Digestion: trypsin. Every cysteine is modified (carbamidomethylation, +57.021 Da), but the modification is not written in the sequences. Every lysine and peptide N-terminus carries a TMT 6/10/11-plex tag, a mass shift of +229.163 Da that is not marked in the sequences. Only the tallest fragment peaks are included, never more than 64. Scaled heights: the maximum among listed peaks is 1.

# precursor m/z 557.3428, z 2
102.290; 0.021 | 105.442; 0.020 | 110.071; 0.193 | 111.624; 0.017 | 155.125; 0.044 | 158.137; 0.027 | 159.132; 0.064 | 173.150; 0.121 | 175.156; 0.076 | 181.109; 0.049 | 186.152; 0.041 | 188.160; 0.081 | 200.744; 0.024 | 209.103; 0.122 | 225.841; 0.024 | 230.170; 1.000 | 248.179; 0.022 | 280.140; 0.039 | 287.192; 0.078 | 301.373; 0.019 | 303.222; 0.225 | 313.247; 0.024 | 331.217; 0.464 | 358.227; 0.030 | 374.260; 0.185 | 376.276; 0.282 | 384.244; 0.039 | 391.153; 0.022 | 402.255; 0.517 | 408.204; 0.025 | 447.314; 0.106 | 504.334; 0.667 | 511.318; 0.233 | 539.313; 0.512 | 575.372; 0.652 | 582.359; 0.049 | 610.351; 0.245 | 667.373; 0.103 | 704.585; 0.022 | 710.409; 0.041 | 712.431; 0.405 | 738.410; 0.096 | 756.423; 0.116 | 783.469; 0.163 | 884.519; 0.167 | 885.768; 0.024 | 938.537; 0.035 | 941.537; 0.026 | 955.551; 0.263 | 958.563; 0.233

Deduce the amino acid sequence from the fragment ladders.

The neutral mass is 1112.671 Da for the 2+ precursor at m/z 557.3428.

The y ions, taken from the C-terminus, build up from water plus a proton (19.018):
y1 376.276: +357.258 = K(+229.16)
y2 447.314: +71.038 = A
y3 504.334: +57.020 = G
y4 575.372: +71.038 = A
y5 712.431: +137.059 = H
y6 783.469: +71.038 = A
Step from the final y ion to the whole peptide (MH+): 330.21 = T with the terminal +229.16

From the N-terminus, the b series, with one proton (1.007) as its origin:
b1 331.217: +330.210 = T with the terminal +229.16
b2 402.255: +71.038 = A
b3 539.313: +137.058 = H
b4 610.351: +71.038 = A
b5 667.373: +57.022 = G
b6 738.410: +71.037 = A
Last b ion to MH+ minus water: 357.26 = K(+229.16)

We match the spectrum to TAHAGAK, calculated mass 1112.671 Da.

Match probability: 99%
Identified fragments: y1 = 376.276, y2 = 447.314, y3 = 504.334, y4 = 575.372, y5 = 712.431, y6 = 783.469, b1 = 331.217, b2 = 402.255, b3 = 539.313, b4 = 610.351, b5 = 667.373, b6 = 738.410, b2-H2O = 384.244, a1 = 303.222, a2 = 374.260, a3 = 511.318, a4 = 582.359, AH-CO internal = 181.109, AH internal = 209.103, AHA internal = 280.140, immonium H = 110.071, tag ion = 230.170